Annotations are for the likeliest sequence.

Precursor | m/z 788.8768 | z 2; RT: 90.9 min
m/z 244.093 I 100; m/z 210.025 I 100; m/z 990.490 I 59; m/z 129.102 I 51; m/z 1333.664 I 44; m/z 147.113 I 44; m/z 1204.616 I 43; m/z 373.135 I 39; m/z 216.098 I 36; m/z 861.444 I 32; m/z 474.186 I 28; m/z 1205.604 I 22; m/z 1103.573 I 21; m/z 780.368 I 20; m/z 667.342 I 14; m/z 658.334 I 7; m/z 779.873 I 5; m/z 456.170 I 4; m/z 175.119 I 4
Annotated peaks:
y1	147.113
y7	861.444
y8	990.490
y9	1103.573
y10	1204.616
y11	1333.664
y11(2+)	667.342
b2	244.093
b3	373.135
b4	474.186
y1-H2O	129.102
y11-H2O(2+)	658.334
b4-H2O	456.170
a2	216.098
precursor-H2O(2+)	779.873
precursor-NH3(2+)	780.368
Proposed peptides:
* NEETLEAHTYLEK, confident
Molecular formula: C68H105N17O26; Error: -1.7 ppm; Intensity explained: 81%; Bonds covered: 6 of 12; Protein: Uracil phosphoribosyltransferase (upp, Q88PV2)

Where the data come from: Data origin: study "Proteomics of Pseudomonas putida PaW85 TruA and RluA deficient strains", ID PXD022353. The analysed material came from Pseudomonas putida KT2440. Sample conditions: strain: PaW85 (KT2440 isogenic); material: whole cells; genotype: rluA deletion; medium: M9 glucose + casamino acids; time: mid-log phase. The peptides come from proteins digested with trypsin. Note that the instrument was LTQ Orbitrap XL.